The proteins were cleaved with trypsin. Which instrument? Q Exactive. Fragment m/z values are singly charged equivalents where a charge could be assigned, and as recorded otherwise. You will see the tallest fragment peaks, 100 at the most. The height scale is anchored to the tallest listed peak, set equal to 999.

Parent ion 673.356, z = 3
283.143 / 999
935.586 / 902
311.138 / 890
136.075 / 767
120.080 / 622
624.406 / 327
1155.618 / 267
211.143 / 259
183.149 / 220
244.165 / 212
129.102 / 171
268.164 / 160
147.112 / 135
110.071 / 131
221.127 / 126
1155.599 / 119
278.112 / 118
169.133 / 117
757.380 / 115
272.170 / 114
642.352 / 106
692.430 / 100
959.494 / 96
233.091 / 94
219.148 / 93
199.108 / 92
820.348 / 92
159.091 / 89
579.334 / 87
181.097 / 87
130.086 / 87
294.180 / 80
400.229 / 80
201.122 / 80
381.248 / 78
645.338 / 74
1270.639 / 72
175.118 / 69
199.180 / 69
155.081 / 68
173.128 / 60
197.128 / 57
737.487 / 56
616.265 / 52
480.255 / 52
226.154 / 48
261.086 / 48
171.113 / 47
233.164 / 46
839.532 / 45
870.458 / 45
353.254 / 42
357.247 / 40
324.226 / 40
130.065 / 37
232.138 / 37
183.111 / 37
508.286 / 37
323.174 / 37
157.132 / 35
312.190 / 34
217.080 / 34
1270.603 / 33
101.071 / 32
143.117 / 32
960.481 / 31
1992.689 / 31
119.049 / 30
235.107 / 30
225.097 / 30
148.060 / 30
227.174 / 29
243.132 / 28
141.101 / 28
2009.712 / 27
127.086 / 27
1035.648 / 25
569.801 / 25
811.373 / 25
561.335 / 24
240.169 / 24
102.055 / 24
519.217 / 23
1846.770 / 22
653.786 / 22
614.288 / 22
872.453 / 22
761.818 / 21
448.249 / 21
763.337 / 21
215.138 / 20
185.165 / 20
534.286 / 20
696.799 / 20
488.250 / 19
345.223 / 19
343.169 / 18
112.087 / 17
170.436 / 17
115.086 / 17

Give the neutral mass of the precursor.
2017.046 Da. Working: subtract the proton mass 1.00728 from the m/z, then multiply by 3.

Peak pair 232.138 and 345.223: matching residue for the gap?
The two peaks differ by 113.085; this matches leucine or isoleucine (L/I), residue mass 113.084.

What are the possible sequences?
YNPLIFDPVSNIHYLGR
Confidence: 0.99
Other candidates: none

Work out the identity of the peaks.
ion	m/z
imm(H)	110.071
imm(R-NH3)	112.087
imm(F)	120.080
imm(Y)	136.075
y1	175.118
y2	232.138
b2-NH3	261.086
b2	278.112
y5^2	323.174
int(PLI)	324.226
y3	345.223
y8^2	480.255
b4	488.250
y4	508.286
y10-NH3^2	569.801
y5	645.338
y13-NH3^2	757.380
y7	872.453
y8	959.494
b8	960.481
y10	1155.618
y11	1270.639

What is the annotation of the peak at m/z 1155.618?
m/z 1155.618 is labelled y10, which refers to the last 10 residues (PVSNIHYLGR), charge 1+.

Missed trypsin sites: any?
It has none.

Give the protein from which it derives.
GTPase-activating protein (DASC09_058880, A0AAV5QVJ7, Saccharomycopsis crataegensis), residues 723 to 739.